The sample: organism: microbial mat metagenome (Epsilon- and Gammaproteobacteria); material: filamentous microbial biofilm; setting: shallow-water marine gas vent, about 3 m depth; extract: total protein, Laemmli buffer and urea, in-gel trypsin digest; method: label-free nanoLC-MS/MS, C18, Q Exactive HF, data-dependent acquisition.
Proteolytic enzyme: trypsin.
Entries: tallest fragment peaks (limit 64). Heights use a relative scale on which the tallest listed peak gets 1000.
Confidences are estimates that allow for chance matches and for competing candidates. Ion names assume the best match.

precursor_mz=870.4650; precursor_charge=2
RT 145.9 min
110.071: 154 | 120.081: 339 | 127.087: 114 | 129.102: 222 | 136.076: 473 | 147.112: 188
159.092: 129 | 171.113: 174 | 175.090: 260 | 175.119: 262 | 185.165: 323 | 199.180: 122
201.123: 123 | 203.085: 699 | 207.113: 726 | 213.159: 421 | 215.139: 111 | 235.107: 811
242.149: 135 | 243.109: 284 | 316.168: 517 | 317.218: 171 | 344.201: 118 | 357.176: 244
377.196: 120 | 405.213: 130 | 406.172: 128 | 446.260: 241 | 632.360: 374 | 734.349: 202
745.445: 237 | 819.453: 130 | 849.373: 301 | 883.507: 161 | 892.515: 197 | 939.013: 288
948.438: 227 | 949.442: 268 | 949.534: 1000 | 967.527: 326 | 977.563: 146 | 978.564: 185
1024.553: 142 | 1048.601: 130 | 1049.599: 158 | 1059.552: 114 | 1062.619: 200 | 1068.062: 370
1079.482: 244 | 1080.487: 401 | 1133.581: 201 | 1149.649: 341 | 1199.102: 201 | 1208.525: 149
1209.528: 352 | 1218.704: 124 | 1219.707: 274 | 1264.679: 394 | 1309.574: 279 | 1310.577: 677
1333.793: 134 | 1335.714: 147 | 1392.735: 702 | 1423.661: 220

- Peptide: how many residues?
  17 residues long.

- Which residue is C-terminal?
  K, that is, lysine.

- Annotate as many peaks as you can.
  120.081 imm(F)
129.102 y1-H2O
136.076 imm(Y)
147.112 y1
207.113 a2
235.107 b2
242.149 int. IGA
317.218 y3
357.176 int. IGAD
405.213 b4
446.260 y4
632.360 y6
745.445 y7
892.515 y8
949.534 y9
1062.619 y10
1149.649 y11
1264.679 y12
1335.714 y13
1392.735 y14

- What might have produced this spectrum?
  AYIGADSLGFLSVEGLK
Confidence: 99%
Probably co-isolated: AMLLTEMVDEEVAMR (2+), giving y1 175.119, b2 203.085, b3 316.168, y3 377.196, y6 734.349, y7 849.373, y8 948.438, y9 1079.482, y10 1208.525, y11 1309.574